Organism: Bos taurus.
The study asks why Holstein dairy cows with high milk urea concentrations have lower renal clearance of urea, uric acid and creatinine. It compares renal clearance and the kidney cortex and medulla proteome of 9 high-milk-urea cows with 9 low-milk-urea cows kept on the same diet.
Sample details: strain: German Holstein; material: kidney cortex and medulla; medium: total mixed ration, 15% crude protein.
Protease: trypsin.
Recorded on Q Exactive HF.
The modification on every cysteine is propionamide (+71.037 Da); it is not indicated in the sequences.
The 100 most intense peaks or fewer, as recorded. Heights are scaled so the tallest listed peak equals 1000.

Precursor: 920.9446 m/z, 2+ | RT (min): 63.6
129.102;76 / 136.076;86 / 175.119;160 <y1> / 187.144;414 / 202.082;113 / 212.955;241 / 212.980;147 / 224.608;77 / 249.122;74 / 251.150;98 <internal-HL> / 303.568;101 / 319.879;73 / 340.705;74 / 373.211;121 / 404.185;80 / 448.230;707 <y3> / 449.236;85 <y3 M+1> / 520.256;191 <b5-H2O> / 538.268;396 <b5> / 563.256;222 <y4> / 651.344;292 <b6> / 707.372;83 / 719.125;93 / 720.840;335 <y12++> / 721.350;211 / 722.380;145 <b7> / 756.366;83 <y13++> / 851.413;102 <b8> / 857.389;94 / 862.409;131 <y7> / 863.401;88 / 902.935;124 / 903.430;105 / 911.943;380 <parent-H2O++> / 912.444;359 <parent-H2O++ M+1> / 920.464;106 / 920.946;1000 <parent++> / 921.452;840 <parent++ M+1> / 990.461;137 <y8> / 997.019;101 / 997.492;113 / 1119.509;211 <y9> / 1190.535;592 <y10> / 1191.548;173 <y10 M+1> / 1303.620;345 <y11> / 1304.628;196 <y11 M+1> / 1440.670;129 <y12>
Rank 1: ESLAHLAEQGLEN(deam)SWR [0.99]
Formula: C79H121N23O28
Calculated monoisotopic mass: 1839.8751 Da
Mass error: -0.3 ppm
Matched intensity: 72%
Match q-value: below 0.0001
From protein: Alanine--glyoxylate aminotransferase (AGXT, A7MBF1)
Residues whose order the peaks leave open: E1-L3, G10-E12, S14-W15